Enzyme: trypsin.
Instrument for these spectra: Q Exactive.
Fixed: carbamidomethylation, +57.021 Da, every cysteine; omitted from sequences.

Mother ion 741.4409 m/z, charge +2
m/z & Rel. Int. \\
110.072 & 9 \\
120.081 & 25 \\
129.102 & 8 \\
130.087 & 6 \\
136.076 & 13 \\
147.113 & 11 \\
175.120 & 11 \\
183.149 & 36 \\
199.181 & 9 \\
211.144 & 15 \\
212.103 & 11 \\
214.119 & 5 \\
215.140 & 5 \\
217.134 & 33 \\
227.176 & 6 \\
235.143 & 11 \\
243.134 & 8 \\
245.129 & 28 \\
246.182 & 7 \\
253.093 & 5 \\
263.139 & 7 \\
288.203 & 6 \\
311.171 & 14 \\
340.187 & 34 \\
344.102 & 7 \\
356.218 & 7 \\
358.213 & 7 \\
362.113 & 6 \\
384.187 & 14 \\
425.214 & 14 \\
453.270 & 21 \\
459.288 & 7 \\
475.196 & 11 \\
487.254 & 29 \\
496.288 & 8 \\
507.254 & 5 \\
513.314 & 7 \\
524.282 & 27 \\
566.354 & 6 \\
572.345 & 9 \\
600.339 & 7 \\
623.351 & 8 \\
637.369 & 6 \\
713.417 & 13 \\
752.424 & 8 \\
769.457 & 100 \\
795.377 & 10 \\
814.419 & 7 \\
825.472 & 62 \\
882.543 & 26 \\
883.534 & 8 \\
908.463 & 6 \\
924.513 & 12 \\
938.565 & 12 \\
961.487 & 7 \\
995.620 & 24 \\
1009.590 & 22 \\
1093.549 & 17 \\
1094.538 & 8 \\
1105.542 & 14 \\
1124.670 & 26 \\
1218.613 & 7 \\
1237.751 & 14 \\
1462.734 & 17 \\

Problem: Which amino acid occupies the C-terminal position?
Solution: Lysine [K].

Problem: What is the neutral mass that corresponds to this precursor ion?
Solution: 1480.867 Da; that is (m/z − 1.00728) times 2.

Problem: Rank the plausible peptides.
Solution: FPIEILPNVNVVK
Confidence: almost certain
Not ruled out: none in contention

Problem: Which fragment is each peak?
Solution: 147.113 y1 +K | 246.182 y2 +V | 459.288 y4 +NV | 769.457 y7 +PNV | 882.543 y8 +L | 995.620 y9 +I | 1124.670 y10 +E | 1237.751 y11 +I | 245.129 b2 +FP | 358.213 b3 +I | 487.254 b4 +E | 600.339 b5 +I | 713.417 b6 +L | 924.513 b8 +PN | 129.102 y1-18 | 130.087 y1-17 | 752.424 y7-17 | 217.134 a2 | 572.345 a5 | 183.149 PI-28 internal | 199.181 IL-28 internal | 211.144 PI internal | 212.103 PN internal | 214.119 NV internal | 215.140 IE-28 internal | 227.176 IL internal | 243.134 IE internal | 311.171 PNV internal | 340.187 PIE internal | 356.218 IEI internal | 425.214 PNVN internal | 453.270 PIEI internal | 524.282 PNVNV internal | 566.354 PIEIL internal | 623.351 PNVNVV internal | 120.081 imm. F

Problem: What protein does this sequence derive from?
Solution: Regulator of chromosome condensation (RCC1, A0A7M6UWD5), residues 171 to 183.